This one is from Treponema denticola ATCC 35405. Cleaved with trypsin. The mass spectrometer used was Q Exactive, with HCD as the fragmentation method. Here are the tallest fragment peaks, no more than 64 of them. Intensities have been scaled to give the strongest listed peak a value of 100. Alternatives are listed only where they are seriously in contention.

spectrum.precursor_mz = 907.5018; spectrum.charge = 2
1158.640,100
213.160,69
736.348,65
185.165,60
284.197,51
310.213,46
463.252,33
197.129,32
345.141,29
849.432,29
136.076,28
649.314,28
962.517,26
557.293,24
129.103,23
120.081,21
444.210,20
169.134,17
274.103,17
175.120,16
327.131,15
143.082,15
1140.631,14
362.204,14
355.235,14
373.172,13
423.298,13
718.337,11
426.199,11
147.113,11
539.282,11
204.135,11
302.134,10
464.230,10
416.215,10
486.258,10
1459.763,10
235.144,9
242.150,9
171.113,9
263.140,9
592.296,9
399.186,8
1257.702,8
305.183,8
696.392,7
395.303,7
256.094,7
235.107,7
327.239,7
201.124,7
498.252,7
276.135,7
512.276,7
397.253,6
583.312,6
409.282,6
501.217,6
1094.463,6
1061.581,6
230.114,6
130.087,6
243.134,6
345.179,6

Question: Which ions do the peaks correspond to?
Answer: y(1)-18 = 129.103, y(1)-17 = 130.087, int AA = 143.082, y(1) = 147.113, int VP-28 = 169.134, int VA = 171.113, a(2) = 185.165, int VP = 197.129, int IS = 201.124, y(2) = 204.135, b(2) = 213.160, int AAS = 230.114, int VAA = 242.150, int ASD-18 = 256.094, int ASD = 274.103, b(3) = 284.197, int SDV = 302.134, y(3) = 305.183, int PVL = 310.213, a(4) = 327.239, int AASD = 345.141, y(4)-17 = 345.179, b(4) = 355.235, y(4) = 362.204, int ASDV = 373.172, int SDVP = 399.186, int VPVL = 409.282, y(9)-18(2+) = 416.215, int PVLI = 423.298, y(5) = 463.252, b(6)-18 = 539.282, b(6) = 557.293, y(6) = 592.296, y(7) = 649.314, y(8)-18 = 718.337, y(8) = 736.348, y(9) = 849.432, y(10) = 962.517, y(11) = 1061.581, y(12)-18 = 1140.631, y(12) = 1158.640, y(13) = 1257.702, y(15) = 1459.763

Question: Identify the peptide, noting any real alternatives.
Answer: LVAASDVPVLISGETGTGK (confidence 99%)